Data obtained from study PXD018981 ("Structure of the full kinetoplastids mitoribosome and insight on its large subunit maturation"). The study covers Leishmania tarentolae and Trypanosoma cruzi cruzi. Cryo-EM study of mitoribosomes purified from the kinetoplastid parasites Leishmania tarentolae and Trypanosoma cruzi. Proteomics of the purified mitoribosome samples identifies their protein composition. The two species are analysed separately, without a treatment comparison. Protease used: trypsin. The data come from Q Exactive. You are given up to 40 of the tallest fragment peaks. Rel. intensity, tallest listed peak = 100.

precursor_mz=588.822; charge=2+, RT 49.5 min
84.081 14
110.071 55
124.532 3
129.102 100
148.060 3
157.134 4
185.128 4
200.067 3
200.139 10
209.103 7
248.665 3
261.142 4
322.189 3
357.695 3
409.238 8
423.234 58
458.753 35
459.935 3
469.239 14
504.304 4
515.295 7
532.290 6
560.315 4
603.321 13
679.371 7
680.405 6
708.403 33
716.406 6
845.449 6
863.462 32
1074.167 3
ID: GGAKPSPIHALE [confident]
Monoisotopic mass: 1175.6299 Da
Share of listed intensity explained: 69%
Fragment matches:
84.081 14 imm(K-NH3)
110.071 55 imm(H)
124.532 3 unknown
129.102 100 unknown
148.060 3 y(1)+
157.134 4 AL-CO internal
185.128 4 AL internal
200.067 3 unknown
200.139 10 AK internal
209.103 7 HA internal
248.665 3 unknown
261.142 4 y(2)+
322.189 3 IHA internal
357.695 3 unknown
409.238 8 unknown
423.234 58 b(9)++
458.753 35 b(10)++
459.935 3 unknown
469.239 14 y(4)+
504.304 4 unknown
515.295 7 b(11)++
532.290 6 PSPIH internal
560.315 4 y(11)++
603.321 13 PSPIHA internal
679.371 7 y(6)+
680.405 6 a(8)+
708.403 33 b(8)+
716.406 6 unknown
845.449 6 unknown
863.462 32 y(8)+
1074.167 3 unknown